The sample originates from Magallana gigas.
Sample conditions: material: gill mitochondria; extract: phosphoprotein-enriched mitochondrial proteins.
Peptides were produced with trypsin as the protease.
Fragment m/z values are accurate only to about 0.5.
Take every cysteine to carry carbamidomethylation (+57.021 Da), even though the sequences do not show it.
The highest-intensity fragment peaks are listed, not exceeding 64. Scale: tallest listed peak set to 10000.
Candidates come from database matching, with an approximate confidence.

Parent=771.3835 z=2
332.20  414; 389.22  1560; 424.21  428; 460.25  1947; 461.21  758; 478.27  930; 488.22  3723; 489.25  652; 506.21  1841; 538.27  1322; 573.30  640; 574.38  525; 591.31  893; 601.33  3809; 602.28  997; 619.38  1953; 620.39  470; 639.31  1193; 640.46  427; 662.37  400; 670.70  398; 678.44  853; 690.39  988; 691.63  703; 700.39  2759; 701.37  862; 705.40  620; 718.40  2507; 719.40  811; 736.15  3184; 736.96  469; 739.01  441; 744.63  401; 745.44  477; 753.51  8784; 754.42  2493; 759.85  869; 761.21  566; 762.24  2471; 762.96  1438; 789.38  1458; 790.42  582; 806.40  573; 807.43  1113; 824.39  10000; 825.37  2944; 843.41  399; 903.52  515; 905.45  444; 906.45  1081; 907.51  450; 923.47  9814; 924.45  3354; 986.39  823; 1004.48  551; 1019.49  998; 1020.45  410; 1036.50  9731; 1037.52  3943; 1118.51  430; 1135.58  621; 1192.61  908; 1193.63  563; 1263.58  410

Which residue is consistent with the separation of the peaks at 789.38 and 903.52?
The observed gap, 114.14, agrees with the residue mass of asparagine (N), 114.04.

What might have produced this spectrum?
EGYGVIVANTNYNK
Probability correct: 0.99

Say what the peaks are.
332.20  b3-H2O+
389.22  b4-H2O+
424.21  y3+
478.27  a5+
488.22  b5-H2O+
506.21  b5+
538.27  y4+
591.31  a6+
601.33  b6-H2O+
602.28  b6-H2O+ isotope
619.38  b6+
620.39  b6+ isotope
639.31  y5+
640.46  y5+ isotope
678.44  y12++
690.39  a7+
700.39  b7-H2O+
701.37  b7-H2O+ isotope
718.40  b7+
719.40  b7+ isotope
753.51  y6+
754.42  y6+ isotope
762.24  precursor-H2O++
789.38  b8+
790.42  b8+ isotope
806.40  y7-H2O+
807.43  y7-NH3+
824.39  y7+
825.37  y7+ isotope
903.52  b9+
905.45  y8-H2O+
906.45  y8-NH3+
907.51  y8-NH3+ isotope
923.47  y8+
924.45  y8+ isotope
1004.48  b10+
1019.49  y9-NH3+
1020.45  y9-NH3+ isotope
1036.50  y9+
1037.52  y9+ isotope
1118.51  b11+
1135.58  y10+
1192.61  y11+
1193.63  y11+ isotope
1263.58  b12-H2O+

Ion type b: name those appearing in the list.
b5, b6, b7, b8, b9, b10 and b11.